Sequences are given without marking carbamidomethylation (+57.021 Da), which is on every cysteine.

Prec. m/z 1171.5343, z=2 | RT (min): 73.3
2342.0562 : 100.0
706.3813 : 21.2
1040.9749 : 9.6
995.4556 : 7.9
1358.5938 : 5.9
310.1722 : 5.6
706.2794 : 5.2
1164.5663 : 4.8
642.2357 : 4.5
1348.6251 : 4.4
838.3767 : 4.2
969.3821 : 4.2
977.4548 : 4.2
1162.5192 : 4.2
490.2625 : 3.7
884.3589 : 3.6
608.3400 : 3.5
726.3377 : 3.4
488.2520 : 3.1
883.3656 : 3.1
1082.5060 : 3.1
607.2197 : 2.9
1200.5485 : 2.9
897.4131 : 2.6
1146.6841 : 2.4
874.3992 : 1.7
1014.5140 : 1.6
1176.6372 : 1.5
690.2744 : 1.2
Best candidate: YVMDSQGTIFTDYDGPIEYK, 0.90
Modifications: none; Chemical formula: C106H152N22O36S; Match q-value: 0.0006; Organism: Flavobacterium johnsoniae; Order not shown by the fragments: Y1-I9, T11-D12, Y13-D14, G15-K20
Annotation:
2342.0562 : 100.0 [precursor]
706.3813 : 21.2 [y6]
1040.9749 : 9.6 [unknown]
995.4556 : 7.9 [b9]
1358.5938 : 5.9 [b12]
310.1722 : 5.6 [unknown]
706.2794 : 5.2 [unknown]
1164.5663 : 4.8 [unknown]
642.2357 : 4.5 [unknown]
1348.6251 : 4.4 [unknown]
838.3767 : 4.2 [unknown]
969.3821 : 4.2 [unknown]
977.4548 : 4.2 [unknown]
1162.5192 : 4.2 [unknown]
490.2625 : 3.7 [unknown]
884.3589 : 3.6 [unknown]
608.3400 : 3.5 [unknown]
726.3377 : 3.4 [unknown]
488.2520 : 3.1 [unknown]
883.3656 : 3.1 [unknown]
1082.5060 : 3.1 [unknown]
607.2197 : 2.9 [unknown]
1200.5485 : 2.9 [y10]
897.4131 : 2.6 [unknown]
1146.6841 : 2.4 [unknown]
874.3992 : 1.7 [unknown]
1014.5140 : 1.6 [unknown]
1176.6372 : 1.5 [unknown]
690.2744 : 1.2 [unknown]

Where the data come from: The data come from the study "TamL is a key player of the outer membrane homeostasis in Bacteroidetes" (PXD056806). Organism: Flavobacterium johnsoniae. Sample conditions: medium: CYE medium. Digestion of the proteins employed trypsin. Mass spectrometer: timsTOF Pro.